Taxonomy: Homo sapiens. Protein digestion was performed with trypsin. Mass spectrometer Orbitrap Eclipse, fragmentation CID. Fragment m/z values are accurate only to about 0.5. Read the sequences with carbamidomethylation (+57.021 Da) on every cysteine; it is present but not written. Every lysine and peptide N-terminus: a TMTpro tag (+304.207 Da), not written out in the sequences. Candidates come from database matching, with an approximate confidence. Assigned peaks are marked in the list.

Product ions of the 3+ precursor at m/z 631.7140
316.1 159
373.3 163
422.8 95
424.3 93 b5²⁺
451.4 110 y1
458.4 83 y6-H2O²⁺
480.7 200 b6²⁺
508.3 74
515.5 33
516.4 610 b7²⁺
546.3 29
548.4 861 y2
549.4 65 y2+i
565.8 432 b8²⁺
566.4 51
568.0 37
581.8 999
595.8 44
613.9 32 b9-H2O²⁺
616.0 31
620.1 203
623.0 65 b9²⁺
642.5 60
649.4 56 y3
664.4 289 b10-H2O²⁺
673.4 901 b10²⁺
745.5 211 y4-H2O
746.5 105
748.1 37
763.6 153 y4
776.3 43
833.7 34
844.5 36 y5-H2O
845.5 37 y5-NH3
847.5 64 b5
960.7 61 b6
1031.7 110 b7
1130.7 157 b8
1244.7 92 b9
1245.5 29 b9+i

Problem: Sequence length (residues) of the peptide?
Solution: It has 12 residues.

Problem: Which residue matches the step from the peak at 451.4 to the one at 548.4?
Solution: For a gap of 97.0, the match is proline (P), with residue mass 97.1.

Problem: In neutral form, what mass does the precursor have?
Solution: Applying (m/z − 1.00728) × 3 yields 1892.120 Da.

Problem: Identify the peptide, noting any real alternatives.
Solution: TINDVLAVNTPK
Reliability: confident, 99%
Alternative assignments: none in contention